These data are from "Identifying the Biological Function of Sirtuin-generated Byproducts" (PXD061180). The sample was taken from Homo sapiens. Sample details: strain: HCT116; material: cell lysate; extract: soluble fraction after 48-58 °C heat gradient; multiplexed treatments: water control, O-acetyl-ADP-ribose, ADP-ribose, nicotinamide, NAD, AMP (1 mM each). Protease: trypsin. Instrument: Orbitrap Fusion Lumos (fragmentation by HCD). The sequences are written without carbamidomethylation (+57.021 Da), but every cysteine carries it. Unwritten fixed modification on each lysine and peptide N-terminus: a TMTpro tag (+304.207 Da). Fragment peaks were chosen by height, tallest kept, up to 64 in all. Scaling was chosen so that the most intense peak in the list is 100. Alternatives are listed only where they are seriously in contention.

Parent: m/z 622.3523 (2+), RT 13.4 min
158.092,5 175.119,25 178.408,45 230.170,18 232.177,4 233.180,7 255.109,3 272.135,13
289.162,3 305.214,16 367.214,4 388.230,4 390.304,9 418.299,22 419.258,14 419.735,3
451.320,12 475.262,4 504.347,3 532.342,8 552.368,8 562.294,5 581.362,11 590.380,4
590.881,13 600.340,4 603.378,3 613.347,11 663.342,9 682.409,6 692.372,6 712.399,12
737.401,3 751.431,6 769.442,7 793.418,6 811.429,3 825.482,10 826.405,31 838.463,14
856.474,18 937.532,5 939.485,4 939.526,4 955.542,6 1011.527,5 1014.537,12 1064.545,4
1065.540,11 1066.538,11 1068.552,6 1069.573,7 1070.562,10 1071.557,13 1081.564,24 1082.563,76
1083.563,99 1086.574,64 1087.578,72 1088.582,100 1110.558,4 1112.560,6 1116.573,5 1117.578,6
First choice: IYTSSVNR
How sure: confident
Modifications: only the fixed ones
Molecular formula: C48[13C]7H91N13[15N]2O17
Precursor error: +0.6 ppm
Share of listed intensity explained: 24%
Cleavages seen: 7 of 7
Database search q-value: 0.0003
Organism: Homo sapiens
Order not fixed by the main ion series: none
Ion assignments:
158.092,5 [y1-NH3] 175.119,25 [y1] 178.408,45 [unknown] 230.170,18 [unknown] 232.177,4 [unknown] 233.180,7 [unknown] 255.109,3 [unknown] 272.135,13 [y2-NH3]
289.162,3 [y2] 305.214,16 [whole tag] 367.214,4 [unknown] 388.230,4 [y3] 390.304,9 [a1] 418.299,22 [b1] 419.258,14 [unknown] 419.735,3 [unknown]
451.320,12 [unknown] 475.262,4 [y4] 504.347,3 [unknown] 532.342,8 [unknown] 552.368,8 [unknown] 562.294,5 [y5] 581.362,11 [b2] 590.380,4 [unknown]
590.881,13 [unknown] 600.340,4 [unknown] 603.378,3 [unknown] 613.347,11 [precursor-H2O²⁺] 663.342,9 [y6] 682.409,6 [b3] 692.372,6 [unknown] 712.399,12 [unknown]
737.401,3 [unknown] 751.431,6 [b4-H2O] 769.442,7 [b4] 793.418,6 [unknown] 811.429,3 [unknown] 825.482,10 [unknown] 826.405,31 [y7] 838.463,14 [b5-H2O]
856.474,18 [b5] 937.532,5 [b6-H2O] 939.485,4 [unknown] 939.526,4 [unknown] 955.542,6 [b6] 1011.527,5 [unknown] 1014.537,12 [unknown] 1064.545,4 [unknown]
1065.540,11 [unknown] 1066.538,11 [unknown] 1068.552,6 [unknown] 1069.573,7 [unknown] 1070.562,10 [unknown] 1071.557,13 [unknown] 1081.564,24 [unknown] 1082.563,76 [unknown]
1083.563,99 [unknown] 1086.574,64 [unknown] 1087.578,72 [unknown] 1088.582,100 [unknown] 1110.558,4 [unknown] 1112.560,6 [unknown] 1116.573,5 [unknown] 1117.578,6 [unknown]